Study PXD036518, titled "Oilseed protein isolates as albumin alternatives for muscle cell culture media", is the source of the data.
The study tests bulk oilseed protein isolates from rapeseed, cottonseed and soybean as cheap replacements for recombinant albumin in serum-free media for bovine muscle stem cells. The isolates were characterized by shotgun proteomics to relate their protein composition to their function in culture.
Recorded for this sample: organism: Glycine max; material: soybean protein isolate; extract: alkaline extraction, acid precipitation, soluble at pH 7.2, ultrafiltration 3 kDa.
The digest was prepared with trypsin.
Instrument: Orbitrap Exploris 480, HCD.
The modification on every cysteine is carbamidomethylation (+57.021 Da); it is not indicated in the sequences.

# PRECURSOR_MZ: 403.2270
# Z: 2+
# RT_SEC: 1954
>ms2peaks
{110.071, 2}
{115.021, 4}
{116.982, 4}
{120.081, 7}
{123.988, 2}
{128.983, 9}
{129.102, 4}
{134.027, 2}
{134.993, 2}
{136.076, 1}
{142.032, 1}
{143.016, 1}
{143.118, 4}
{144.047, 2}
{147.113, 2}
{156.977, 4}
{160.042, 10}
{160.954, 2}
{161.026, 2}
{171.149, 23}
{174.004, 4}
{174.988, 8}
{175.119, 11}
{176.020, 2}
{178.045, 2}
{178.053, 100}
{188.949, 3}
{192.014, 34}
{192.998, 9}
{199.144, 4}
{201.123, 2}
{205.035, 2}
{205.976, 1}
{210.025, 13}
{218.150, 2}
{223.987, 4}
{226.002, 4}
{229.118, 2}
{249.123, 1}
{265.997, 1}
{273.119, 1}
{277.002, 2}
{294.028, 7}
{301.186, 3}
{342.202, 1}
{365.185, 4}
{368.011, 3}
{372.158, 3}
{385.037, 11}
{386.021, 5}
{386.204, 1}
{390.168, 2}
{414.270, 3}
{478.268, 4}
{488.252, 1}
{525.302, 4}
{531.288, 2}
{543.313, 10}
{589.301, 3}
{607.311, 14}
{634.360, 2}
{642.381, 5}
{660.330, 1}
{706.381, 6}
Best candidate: VVELM(ox)AK
Match confidence: firm, 98%
Mods: oxidation on M5; Chemical formula: C35H64N8O11S; Mass error: -2.6 ppm; Intensity explained: 22%; Species: Glycine max; Measured neutral mass: 804.439 Da; Order not shown by the fragments: none
Assignments: y1-18 at 129.102; y1 at 147.113; a2 at 171.149; b2 at 199.144; y2-17 at 201.123; y2 at 218.150; y3-64 at 301.186; y3 at 365.185; y4-64 at 414.270; y4 at 478.268; y5-64 at 543.313; y5-18 at 589.301; y5 at 607.311; y6-64 at 642.381; y6 at 706.381